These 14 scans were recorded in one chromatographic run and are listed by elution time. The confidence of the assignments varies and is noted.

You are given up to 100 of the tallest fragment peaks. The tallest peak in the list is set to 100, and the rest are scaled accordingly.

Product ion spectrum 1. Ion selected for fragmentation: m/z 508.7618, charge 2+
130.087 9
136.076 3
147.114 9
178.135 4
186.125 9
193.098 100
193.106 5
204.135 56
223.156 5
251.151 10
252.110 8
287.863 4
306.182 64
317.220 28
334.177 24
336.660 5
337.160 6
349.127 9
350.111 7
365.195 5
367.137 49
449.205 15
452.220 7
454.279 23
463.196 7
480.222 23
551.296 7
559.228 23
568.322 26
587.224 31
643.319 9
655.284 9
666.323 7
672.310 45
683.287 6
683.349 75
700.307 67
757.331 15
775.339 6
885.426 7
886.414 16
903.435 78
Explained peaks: no assignments
Call: unknown
Precursor neutral mass: 1015.509 Da

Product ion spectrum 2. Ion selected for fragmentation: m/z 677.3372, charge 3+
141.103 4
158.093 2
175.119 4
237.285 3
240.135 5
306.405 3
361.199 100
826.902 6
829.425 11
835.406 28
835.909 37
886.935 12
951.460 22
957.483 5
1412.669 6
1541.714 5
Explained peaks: 158.093 = y1-NH3, 175.119 = y1, 240.135 = b2-H2O, 361.199 = y2, 826.902 = b14-NH3 2+, 829.425 = y13 2+, 835.406 = b14 2+, 835.909 = b14 2+ isotope, 886.935 = y14 2+, 951.460 = y15 2+, 957.483 = y8
Call: KEDTEK(+57.02)ERPVEVGDWR
Confidence: 0.10
Competing matches: KEDTE(+57.02)KERPVEVGDWR (0.10); KEDTEKE(+57.02)RPVEVGDWR (0.10)
Precursor neutral mass: 2028.990 Da

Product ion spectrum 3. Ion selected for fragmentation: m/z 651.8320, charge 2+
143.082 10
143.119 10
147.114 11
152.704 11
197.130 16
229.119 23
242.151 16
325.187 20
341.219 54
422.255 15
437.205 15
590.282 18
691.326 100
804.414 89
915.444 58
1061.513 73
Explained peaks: 143.082 = b2, 147.114 = y1, 229.119 = int VE, 242.151 = b3, 590.282 = y4, 691.326 = y5, 804.414 = y6, 915.444 = y7-NH3, 1061.513 = y8
Call: AAVEQLTE(+57.02)EQK
Confidence: 0.35
Competing matches: AAVEQLTEE(+57.02)QK (0.35)
Precursor neutral mass: 1301.649 Da

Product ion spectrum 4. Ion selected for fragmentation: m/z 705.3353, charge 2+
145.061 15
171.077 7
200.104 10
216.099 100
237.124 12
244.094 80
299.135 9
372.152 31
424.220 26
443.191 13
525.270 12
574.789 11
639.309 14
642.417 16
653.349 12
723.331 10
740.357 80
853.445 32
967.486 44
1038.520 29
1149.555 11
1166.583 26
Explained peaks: 145.061 = a1, 200.104 = int AQ, 216.099 = a2, 244.094 = b2, 372.152 = b3, 424.220 = y3, 443.191 = b4, 525.270 = y4, 574.789 = y10-H2O 2+, 639.309 = y5, 723.331 = y6-NH3, 740.357 = y6, 853.445 = y7, 967.486 = y8, 1038.520 = y9, 1149.555 = y10-NH3, 1166.583 = y10
Call: (+57.02)-DAQANITNTNYK
Confidence: 0.70
Precursor neutral mass: 1408.656 Da

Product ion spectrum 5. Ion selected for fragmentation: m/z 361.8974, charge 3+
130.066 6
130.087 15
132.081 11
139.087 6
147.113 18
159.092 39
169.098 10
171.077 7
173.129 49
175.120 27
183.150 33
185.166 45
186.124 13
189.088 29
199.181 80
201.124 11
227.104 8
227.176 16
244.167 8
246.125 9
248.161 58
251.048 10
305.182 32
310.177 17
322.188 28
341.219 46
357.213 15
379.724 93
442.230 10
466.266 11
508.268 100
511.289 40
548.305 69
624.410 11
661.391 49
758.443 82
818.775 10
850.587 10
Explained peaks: 130.087 = y1-NH3, 147.113 = y1, 199.181 = a2, 227.176 = b2, 248.161 = y2, 379.724 = y6 2+, 511.289 = int PLK(+57.02)D, 548.305 = y4, 661.391 = y5, 758.443 = y6
Call: IIVPLK(+57.02)DTK
Confidence: 0.45
Competing matches: IIVPLKD(+57.02)TK (0.30)
Precursor neutral mass: 1082.670 Da

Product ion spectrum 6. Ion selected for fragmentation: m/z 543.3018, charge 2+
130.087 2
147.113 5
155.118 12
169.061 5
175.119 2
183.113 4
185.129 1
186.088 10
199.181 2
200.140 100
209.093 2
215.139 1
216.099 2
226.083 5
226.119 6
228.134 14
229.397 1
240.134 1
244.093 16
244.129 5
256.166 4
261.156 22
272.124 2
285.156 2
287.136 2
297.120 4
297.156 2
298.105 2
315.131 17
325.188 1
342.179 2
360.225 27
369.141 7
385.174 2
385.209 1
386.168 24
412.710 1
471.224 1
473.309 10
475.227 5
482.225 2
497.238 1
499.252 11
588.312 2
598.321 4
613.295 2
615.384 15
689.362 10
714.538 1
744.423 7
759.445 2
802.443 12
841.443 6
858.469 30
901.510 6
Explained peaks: 130.087 = y1-NH3, 147.113 = y1, 185.129 = int AI, 200.140 = a2, 216.099 = int NE-CO, 226.083 = int NE-H2O, 228.134 = b2, 244.093 = int NE, 244.129 = y2-NH3, 256.166 = int AAI, 261.156 = y2, 272.124 = int EAA, 297.120 = int NEA-H2O, 315.131 = int NEA, 342.179 = b3, 360.225 = y3, 385.209 = int EAAI, 386.168 = int NEAA, 471.224 = b4, 473.309 = y4, 613.295 = b6, 615.384 = y6, 744.423 = y7, 841.443 = y8-NH3, 858.469 = y8
Call: (+57.02)-GLNEAAIVNK
Confidence: 0.70
Precursor neutral mass: 1084.589 Da

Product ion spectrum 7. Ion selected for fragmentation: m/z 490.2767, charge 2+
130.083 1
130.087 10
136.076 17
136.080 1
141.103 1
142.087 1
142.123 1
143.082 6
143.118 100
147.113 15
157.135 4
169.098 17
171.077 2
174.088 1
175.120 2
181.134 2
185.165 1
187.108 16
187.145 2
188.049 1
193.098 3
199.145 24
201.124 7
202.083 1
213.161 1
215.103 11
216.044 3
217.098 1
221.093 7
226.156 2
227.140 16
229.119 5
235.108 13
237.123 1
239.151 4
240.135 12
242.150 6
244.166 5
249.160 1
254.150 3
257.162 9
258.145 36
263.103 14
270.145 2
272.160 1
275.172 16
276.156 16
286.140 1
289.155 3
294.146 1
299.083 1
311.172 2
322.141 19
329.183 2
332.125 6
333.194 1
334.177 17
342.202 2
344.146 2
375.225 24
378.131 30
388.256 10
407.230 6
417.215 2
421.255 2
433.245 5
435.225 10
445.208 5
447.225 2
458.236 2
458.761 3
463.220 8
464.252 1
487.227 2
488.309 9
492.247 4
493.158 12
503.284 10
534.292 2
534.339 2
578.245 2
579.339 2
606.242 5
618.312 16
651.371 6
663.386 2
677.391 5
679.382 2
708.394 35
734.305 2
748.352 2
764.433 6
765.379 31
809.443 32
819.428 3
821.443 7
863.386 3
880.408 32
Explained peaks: 130.087 = y1-NH3, 136.076 = imm Y, 143.118 = a1, 147.113 = y1, 244.166 = a2, 254.150 = b2-H2O, 258.145 = y2-H2O, 272.160 = b2, 276.156 = y2, 311.172 = b3-H2O, 322.141 = int TGY, 329.183 = b3, 334.177 = int GYI, 342.202 = int IVE, 375.225 = y3, 433.245 = int GYIV, 435.225 = int TGYI, 464.252 = a4, 488.309 = y4, 492.247 = b4, 651.371 = y5, 708.394 = y6, 809.443 = y7
Call: (+57.02)-LTGYIVEK
Confidence: 0.30
Competing matches: (+57.02)-ITGYLVEK (0.30); (+57.02)-ITGYIVEK (0.30)
Precursor neutral mass: 978.539 Da

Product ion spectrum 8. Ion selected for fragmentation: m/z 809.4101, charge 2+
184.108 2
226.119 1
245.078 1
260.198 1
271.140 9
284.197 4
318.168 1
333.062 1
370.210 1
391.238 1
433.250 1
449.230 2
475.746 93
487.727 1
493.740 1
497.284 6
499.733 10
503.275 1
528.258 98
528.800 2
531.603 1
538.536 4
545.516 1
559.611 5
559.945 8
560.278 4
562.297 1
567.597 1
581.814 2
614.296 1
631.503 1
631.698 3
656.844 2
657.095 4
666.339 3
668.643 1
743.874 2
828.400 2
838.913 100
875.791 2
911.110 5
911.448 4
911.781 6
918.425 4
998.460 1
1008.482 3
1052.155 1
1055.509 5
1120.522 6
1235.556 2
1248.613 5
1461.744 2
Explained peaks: 260.198 = y2, 271.140 = b2, 370.210 = b3, 391.238 = y3, 614.296 = b10 2+, 1120.522 = y9, 1248.613 = y10
Call: (+57.02)-VNVKNEEIDEMIK
Confidence: 0.40
Precursor neutral mass: 1616.806 Da

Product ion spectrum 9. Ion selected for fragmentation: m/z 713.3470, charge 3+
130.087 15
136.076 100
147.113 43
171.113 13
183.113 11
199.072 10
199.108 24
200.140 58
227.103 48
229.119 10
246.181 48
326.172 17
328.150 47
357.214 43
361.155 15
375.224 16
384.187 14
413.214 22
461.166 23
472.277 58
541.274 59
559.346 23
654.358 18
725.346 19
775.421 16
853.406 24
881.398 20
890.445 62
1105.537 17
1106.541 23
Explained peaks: 130.087 = y1-NH3, 136.076 = imm Y, 147.113 = y1, 171.113 = int GL, 200.140 = a2, 229.119 = int EV, 246.181 = y2, 357.214 = y3-H2O, 375.224 = y3, 413.214 = b4, 541.274 = b6, 559.346 = y5, 654.358 = b7, 775.421 = y7, 853.406 = b9-NH3, 890.445 = y8, 1105.537 = y10, 1106.541 = y10 isotope
Call: (+57.02)-AVNAAGLSEYSQDSEAIEVK
Confidence: 0.40
Precursor neutral mass: 2137.019 Da

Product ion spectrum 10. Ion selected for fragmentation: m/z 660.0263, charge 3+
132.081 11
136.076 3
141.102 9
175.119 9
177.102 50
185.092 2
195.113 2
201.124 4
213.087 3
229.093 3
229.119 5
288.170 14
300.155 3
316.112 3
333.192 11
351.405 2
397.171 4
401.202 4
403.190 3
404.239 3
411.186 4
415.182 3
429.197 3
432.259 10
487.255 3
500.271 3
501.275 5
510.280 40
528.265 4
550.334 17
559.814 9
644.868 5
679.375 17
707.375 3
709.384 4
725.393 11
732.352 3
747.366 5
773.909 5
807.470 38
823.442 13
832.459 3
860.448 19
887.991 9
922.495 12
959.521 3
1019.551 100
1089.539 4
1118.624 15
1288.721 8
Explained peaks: 136.076 = imm Y, 175.119 = y1, 177.102 = a1, 185.092 = int PD-CO, 201.124 = int VE-CO, 213.087 = int PD, 229.119 = int VE, 300.155 = int EGI, 316.112 = int EEG, 333.192 = b2, 404.239 = y6 2+, 415.182 = int VEEG, 429.197 = int EEGI, 432.259 = b3, 501.275 = y8-H2O 2+, 510.280 = y8 2+, 550.334 = y4, 559.814 = y9 2+, 644.868 = y11 2+, 679.375 = y5, 709.384 = y12 2+, 732.352 = int PDKEYV, 747.366 = b6, 773.909 = y13 2+, 807.470 = y6, 823.442 = y14 2+, 832.459 = a7, 860.448 = b7, 922.495 = y7, 959.521 = b8, 1019.551 = y8, 1118.624 = y9, 1288.721 = y11
Call: (+57.02)-FKVEEGIVPDKEYVLR
Confidence: 0.65
Competing matches: FK(+57.02)VEEGIVPDKEYVLR (0.05)
Precursor neutral mass: 1977.057 Da

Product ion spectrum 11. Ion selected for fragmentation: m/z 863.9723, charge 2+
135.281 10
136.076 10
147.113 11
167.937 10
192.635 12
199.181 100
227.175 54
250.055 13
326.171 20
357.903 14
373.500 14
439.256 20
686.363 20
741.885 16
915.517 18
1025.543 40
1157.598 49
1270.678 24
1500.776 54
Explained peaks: 147.113 = y1, 199.181 = a2, 227.175 = b2, 439.256 = b4-H2O, 686.363 = y11 2+, 741.885 = y12-H2O 2+, 1025.543 = y8-NH3, 1157.598 = y9, 1270.678 = y10, 1500.776 = y12
Call: LLETIDQLH(+57.02)LEFAK
Confidence: 0.30
Competing matches: LLETIDQLHLE(+57.02)FAK (0.05)
Precursor neutral mass: 1725.930 Da

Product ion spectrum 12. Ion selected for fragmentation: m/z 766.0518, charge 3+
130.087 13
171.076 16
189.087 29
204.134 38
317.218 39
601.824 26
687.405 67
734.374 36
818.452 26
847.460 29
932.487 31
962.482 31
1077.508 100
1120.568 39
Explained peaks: no assignments
Call: none found
Precursor neutral mass: 2295.134 Da

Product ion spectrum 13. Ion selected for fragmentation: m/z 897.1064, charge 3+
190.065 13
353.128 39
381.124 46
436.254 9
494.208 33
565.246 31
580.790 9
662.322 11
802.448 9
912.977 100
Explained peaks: 190.065 = a1, 353.128 = a2, 381.124 = b2, 436.254 = int PPLQ, 494.208 = b3, 565.246 = b4, 802.448 = y6, 912.977 = y17 2+
Call: (+57.02)-C(+57.02)YLAWNPPLQDGGASISHYIIEK
Confidence: 0.40
Precursor neutral mass: 2688.297 Da

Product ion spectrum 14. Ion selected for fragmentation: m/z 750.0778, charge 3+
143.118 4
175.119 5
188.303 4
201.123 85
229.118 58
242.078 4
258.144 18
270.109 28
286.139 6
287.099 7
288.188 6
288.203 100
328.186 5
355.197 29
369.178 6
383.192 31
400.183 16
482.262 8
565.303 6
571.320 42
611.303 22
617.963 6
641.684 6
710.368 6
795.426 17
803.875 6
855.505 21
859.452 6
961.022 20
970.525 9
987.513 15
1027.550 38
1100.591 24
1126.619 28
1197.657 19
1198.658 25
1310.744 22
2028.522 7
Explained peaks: 175.119 = y1, 201.123 = a2, 229.118 = b2, 270.109 = int PGD, 286.139 = int GDI, 288.203 = y2, 328.186 = b3, 369.178 = int VPGD, 383.192 = int PGDI, 482.262 = b5, 571.320 = y5, 611.303 = int PGDIVE, 710.368 = b7, 855.505 = y7, 961.022 = y18 2+, 970.525 = y8, 1027.550 = y9, 1126.619 = y10, 1197.657 = y11, 1198.658 = y11 isotope, 1310.744 = y12
Call: DIVPGDIVEIAVGDK(+57.02)VPADIR
Confidence: 0.70
Precursor neutral mass: 2247.212 Da

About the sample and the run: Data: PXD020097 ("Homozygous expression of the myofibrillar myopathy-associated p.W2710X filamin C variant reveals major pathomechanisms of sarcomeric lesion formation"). Sample origin: Mus musculus. Recorded for this sample: material: soleus muscle fiber sarcoplasm, laser-microdissected; extract: tryptic digest. Proteins were digested with trypsin. Instrument of acquisition: Q Exactive.